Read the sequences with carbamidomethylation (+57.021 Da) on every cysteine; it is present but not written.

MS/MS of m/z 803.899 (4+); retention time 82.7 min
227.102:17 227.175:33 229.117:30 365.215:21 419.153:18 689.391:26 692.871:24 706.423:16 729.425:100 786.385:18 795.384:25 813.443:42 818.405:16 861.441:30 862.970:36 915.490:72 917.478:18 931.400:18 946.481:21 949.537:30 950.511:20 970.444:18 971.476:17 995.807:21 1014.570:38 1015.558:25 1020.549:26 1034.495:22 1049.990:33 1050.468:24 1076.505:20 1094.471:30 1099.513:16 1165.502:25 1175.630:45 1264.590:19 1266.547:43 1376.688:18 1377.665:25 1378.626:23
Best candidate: ILTVEDHYYEGGIGEAVSAAVVGEPGVTVTR plus an aluminium ion in place of three protons (+23.958 Da), site not determined (0.40)
Precursor neutral mass: 3211.567 Da
Peak labels:
227.102 17 ?
227.175 33 b2
229.117 30 ?
365.215 21 y7++
419.153 18 ?
689.391 26 ?
692.871 24 ?
706.423 16 ?
729.425 100 y7
786.385 18 ?
795.384 25 ?
813.443 42 ?
818.405 16 ?
861.441 30 ?
862.970 36 ?
915.490 72 y9
917.478 18 ?
931.400 18 ?
946.481 21 ?
949.537 30 ?
950.511 20 ?
970.444 18 b18-H2O++
971.476 17 b8
995.807 21 ?
1014.570 38 y10
1015.558 25 ?
1020.549 26 ?
1034.495 22 ?
1049.990 33 ?
1050.468 24 b20++
1076.505 20 ?
1094.471 30 ?
1099.513 16 ?
1165.502 25 ?
1175.630 45 ?
1264.590 19 ?
1266.547 43 ?
1376.688 18 ?
1377.665 25 ?
1378.626 23 ?

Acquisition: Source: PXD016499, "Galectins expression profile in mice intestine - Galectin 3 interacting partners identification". Sample origin: Mus musculus. Jejunum enterocyte lysates (Triton X-100/NP40); lactose-agarose pull-down with on-bead trypsin/LysC digestion, or Gal3-His Ni-NTA pull-down, SDS-PAGE band, in-gel digestion, StageTip desalting; nanoLC-MS/MS on Q Exactive HF-X or Orbitrap Fusion. Sample conditions: strain: C57BL/6; material: jejunum enterocytes. The protein sample was treated with trypsin for digestion. The experiment used HCD for fragmentation.